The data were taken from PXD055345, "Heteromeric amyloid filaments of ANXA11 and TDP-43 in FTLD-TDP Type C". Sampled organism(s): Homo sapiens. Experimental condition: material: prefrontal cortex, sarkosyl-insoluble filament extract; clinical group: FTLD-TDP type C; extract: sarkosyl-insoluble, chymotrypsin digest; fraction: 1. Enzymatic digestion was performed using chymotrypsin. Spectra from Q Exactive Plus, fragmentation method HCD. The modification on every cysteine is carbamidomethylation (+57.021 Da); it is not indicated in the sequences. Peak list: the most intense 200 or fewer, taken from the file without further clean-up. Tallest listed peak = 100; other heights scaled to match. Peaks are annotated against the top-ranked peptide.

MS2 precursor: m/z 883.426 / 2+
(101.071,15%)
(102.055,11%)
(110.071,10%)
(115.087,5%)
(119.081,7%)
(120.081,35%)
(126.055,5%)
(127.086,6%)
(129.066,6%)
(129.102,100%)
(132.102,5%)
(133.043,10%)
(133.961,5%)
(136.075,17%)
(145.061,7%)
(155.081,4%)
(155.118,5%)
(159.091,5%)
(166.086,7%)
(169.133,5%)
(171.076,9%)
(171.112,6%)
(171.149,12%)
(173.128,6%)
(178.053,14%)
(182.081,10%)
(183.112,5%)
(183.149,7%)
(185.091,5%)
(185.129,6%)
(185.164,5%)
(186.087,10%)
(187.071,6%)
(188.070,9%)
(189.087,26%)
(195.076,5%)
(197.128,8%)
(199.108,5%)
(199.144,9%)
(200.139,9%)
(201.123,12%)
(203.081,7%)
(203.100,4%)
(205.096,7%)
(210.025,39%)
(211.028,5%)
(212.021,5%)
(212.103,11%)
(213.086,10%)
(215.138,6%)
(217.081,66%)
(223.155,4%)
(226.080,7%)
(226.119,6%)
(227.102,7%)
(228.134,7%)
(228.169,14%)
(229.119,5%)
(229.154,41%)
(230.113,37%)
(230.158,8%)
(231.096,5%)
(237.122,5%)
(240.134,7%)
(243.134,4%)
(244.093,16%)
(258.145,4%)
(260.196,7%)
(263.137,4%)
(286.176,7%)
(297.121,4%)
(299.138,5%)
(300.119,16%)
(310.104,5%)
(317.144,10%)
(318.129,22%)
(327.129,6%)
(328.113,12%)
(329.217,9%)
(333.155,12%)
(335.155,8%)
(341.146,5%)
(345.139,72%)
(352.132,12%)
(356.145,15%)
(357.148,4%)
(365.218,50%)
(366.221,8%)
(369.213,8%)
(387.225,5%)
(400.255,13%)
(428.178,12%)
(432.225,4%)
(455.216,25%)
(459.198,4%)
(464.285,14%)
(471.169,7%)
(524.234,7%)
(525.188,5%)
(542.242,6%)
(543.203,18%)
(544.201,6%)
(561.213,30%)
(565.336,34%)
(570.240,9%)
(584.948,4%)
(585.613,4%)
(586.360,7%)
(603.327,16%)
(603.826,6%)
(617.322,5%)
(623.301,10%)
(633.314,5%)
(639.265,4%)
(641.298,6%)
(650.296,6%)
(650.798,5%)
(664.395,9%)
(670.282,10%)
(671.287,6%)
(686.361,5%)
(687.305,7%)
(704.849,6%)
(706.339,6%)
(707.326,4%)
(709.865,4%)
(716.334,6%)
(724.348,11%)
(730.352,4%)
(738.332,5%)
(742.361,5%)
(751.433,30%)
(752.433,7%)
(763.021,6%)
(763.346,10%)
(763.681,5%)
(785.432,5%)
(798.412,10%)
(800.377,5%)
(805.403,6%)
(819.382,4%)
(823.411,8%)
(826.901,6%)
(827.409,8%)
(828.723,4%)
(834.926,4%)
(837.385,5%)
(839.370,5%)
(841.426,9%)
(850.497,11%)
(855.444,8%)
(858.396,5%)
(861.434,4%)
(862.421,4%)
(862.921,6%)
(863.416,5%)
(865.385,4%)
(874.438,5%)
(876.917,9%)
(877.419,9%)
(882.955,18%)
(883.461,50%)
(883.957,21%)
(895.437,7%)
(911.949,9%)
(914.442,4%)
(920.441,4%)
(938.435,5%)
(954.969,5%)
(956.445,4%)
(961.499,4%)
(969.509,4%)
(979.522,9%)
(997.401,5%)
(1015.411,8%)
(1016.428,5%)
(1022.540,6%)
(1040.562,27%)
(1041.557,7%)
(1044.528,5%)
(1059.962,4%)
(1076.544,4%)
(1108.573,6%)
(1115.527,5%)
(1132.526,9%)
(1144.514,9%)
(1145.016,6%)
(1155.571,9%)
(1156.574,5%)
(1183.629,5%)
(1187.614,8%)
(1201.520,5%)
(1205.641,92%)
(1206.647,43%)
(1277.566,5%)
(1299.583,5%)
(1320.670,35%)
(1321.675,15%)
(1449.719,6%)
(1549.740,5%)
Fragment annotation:
166.086: y1
237.122: y2
365.218: y3
464.285: y4
565.336: y5
664.395: y6
751.433: y7
850.497: y8
1108.573: y10
1205.641: y11
603.327: y11^2+
1320.670: y12
217.081: b2
318.129: b3
561.213: b5
1015.411: b9
1201.520: b11
1187.614: y11-H2O
300.119: b3-H2O
428.178: b4-H2O
543.203: b5-H2O
997.401: b9-H2O
189.087: a2
286.176: int(VSV)
327.129: int(TQD-H2O)
329.217: int(TVK)
341.146: int(QDP)
345.139: int(TQD)
356.145: int(PEE)
387.225: int(VSVT)
400.255: int(TVKA)
455.216: int(PEEV)
471.169: int(DPEE)
542.242: int(PEEVS)
101.071: imm(Q)
102.055: imm(E)
120.081: imm(F)
357.148: int(PEE) isotope
366.221: y3 isotope
544.201: b5-H2O isotope
603.826: y11^2+ isotope
752.433: y7 isotope
1206.647: y11 isotope
1321.675: y12 isotope
Leading candidate: SETQDPEEVSVTVKAF
Match probability: 0.99
Modifications: none; Molecular formula: C76H120N18O30; Matched intensity: 39%; Bonds covered: 13 of 15; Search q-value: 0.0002; Source protein: Clathrin heavy chain 1 (CLTC, Q00610); Residues: 980-995; Protein's organism: Homo sapiens; Residues the ladder does not order: S1-E2